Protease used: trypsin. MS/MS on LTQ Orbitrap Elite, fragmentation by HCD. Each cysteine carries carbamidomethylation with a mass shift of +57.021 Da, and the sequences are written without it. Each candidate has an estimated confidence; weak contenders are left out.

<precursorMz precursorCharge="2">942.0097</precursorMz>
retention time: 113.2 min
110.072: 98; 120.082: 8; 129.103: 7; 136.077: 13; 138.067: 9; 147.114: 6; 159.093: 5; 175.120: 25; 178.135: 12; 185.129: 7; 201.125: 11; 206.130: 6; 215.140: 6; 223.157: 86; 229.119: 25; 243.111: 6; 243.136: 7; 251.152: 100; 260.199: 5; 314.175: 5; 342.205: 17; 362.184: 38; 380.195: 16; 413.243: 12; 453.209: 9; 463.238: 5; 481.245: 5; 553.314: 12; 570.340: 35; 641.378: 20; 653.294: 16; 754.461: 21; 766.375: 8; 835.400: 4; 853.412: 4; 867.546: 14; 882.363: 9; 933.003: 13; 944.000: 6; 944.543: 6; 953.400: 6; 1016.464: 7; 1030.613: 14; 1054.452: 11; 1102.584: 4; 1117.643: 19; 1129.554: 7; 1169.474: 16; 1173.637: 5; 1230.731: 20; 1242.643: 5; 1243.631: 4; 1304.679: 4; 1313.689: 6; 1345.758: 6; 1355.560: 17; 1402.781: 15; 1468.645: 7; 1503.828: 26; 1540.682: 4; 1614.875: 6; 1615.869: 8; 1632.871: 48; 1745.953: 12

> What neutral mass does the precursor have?
Mass (neutral) 1882.005 Da, computed as (m/z − 1.00728) × 2.

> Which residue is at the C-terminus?
Arginine (R).

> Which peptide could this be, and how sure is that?
HLETGDLSYILAPQGLR
Confidence: 99%

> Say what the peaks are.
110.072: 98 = imm H; 120.082: 8 = ?; 129.103: 7 = ?; 136.077: 13 = imm Y; 138.067: 9 = ?; 147.114: 6 = ?; 159.093: 5 = ?; 175.120: 25 = y1; 178.135: 12 = ?; 185.129: 7 = int. LA; 201.125: 11 = int. LS; 206.130: 6 = ?; 215.140: 6 = int. LE-CO; 223.157: 86 = a2; 229.119: 25 = int. DL; 243.111: 6 = ?; 243.136: 7 = int. LE; 251.152: 100 = b2; 260.199: 5 = ?; 314.175: 5 = ?; 342.205: 17 = ?; 362.184: 38 = b3-H2O; 380.195: 16 = b3; 413.243: 12 = ?; 453.209: 9 = ?; 463.238: 5 = b4-H2O; 481.245: 5 = b4; 553.314: 12 = y5-NH3; 570.340: 35 = y5; 641.378: 20 = y6; 653.294: 16 = b6; 754.461: 21 = y7; 766.375: 8 = b7; 835.400: 4 = b8-H2O; 853.412: 4 = b8; 867.546: 14 = y8; 882.363: 9 = ?; 933.003: 13 = prec-H2O++; 944.000: 6 = ?; 944.543: 6 = ?; 953.400: 6 = ?; 1016.464: 7 = ?; 1030.613: 14 = y9; 1054.452: 11 = ?; 1102.584: 4 = ?; 1117.643: 19 = y10; 1129.554: 7 = b10; 1169.474: 16 = ?; 1173.637: 5 = ?; 1230.731: 20 = y11; 1242.643: 5 = b11; 1243.631: 4 = ?; 1304.679: 4 = ?; 1313.689: 6 = b12; 1345.758: 6 = y12; 1355.560: 17 = ?; 1402.781: 15 = y13; 1468.645: 7 = ?; 1503.828: 26 = y14; 1540.682: 4 = ?; 1614.875: 6 = ?; 1615.869: 8 = ?; 1632.871: 48 = y15; 1745.953: 12 = y16

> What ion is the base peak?
The ion observed at m/z 251.152 is b2. It represents the first 2 residues (HL), charge 1+.